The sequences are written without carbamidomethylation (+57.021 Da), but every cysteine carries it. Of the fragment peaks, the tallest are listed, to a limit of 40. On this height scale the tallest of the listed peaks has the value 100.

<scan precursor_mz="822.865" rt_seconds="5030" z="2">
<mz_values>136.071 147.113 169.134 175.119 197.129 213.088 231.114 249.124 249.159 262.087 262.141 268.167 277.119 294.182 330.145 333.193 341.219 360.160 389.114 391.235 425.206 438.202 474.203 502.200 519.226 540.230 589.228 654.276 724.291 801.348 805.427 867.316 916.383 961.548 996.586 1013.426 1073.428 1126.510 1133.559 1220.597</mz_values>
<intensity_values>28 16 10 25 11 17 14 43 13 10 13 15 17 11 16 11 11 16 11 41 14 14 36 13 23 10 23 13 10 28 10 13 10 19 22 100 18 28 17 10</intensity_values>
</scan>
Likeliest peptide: SGM[+15.9949]NLLPDFNDYDK
Probability: 99%
Alternatives: none found
Mods: oxidation on M3
Formula: C71H105N17O26S
Monoisotopic mass: 1643.7137 Da
Cleavages seen: 9 of 13
Protein match: EF-hand domain-containing protein (g.40042, A0A1B6FG69)
Location: 83-96
Measured neutral mass: 1643.715 Da
Peak annotations: y1 at 147.113, y2 at 262.141, internal NLL at 341.219, internal PDF at 360.160, b4-NH3 at 389.114, y3 at 425.206, internal PDFN at 474.203, b5-NH3 at 502.200, b5 at 519.226, y4 at 540.230, internal PDFND at 589.228, y5 at 654.276, y6 at 801.348, y7 at 916.383, y8 at 1013.426, y9 at 1126.510

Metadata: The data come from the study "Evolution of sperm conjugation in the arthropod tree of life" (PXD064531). Digest: trypsin. Instrument used: Orbitrap Fusion Lumos.